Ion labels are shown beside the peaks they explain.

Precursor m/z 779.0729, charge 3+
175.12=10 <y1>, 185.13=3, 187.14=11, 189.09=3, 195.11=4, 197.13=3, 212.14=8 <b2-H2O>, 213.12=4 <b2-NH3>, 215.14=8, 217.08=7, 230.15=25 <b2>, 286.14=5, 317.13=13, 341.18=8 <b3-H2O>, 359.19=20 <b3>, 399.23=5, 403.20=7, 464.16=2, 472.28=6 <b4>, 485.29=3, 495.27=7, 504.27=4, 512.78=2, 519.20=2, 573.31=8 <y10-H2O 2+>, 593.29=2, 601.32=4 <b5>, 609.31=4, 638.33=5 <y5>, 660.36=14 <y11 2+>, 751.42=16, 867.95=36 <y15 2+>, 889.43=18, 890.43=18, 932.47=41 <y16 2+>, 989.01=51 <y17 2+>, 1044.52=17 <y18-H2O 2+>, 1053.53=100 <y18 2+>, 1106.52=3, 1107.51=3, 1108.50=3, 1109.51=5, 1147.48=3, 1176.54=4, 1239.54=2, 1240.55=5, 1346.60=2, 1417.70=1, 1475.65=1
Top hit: TKELETAQDRNLGIQSQFTR (prob. 90%)
Matched intensity: 67%
Cleavages seen: 7 of 19
Protein: Nucleoprotein TPR (Tpr, F6ZDS4)
Position in protein: 170-189
Precursor neutral mass: 2334.197 Da
Probable co-eluting peptide: MGQM[+15.9949]AMGGAMGINNR (2+), giving b3 317.13, y3 403.20, b4 464.16, y9 889.43

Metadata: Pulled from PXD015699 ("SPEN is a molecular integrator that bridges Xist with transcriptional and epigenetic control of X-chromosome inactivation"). Species of origin: Mus musculus. Experimental condition: material: nuclear extract; extract: GFP-trap immunoprecipitate. Proteins were digested with trypsin. Fragment spectra were generated by HCD and measured on Q Exactive HF-X.